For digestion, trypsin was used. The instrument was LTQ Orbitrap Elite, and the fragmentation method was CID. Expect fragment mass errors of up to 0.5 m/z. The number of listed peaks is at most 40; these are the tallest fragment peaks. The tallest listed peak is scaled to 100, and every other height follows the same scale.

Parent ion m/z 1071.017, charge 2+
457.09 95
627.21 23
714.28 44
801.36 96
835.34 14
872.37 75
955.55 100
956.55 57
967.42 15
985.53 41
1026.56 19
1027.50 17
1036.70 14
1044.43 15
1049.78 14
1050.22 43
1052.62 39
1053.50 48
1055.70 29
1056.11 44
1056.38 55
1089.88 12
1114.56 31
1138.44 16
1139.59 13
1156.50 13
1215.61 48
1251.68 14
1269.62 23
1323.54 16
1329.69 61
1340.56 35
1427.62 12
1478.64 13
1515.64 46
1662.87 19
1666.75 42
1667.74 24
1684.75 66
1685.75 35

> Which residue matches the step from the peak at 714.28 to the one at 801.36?
The peaks are 87.08 apart, matching serine (S) with residue mass 87.03.

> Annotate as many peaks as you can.
y4 at 457.09; y6 at 627.21; y7 at 714.28; y8 at 801.36; y9 at 872.37; y10-18 at 967.42; y10 at 985.53; y11 at 1114.56; b9-18 at 1138.44; b9-18 M+1 at 1139.59; b9 at 1156.50; y12 at 1215.61; b10 at 1269.62; b11-17 at 1323.54; y13 at 1329.69; b11 at 1340.56; b12 at 1427.62; y14 at 1515.64; y15 at 1662.87; b15-18 at 1666.75; b15 at 1684.75; b15 M+1 at 1685.75

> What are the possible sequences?
IDSYFWNTELASSGLPQGR, 99%

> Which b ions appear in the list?
b9, b10, b11, b12 and b15.

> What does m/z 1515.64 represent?
The peak at m/z 1515.64 is y14: the last 14 residues (WNTELASSGLPQGR), charge 1+.

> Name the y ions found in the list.
y4, y6, y7, y8, y9, y10, y11, y12, y13, y14 and y15.

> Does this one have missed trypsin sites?
Count: 0.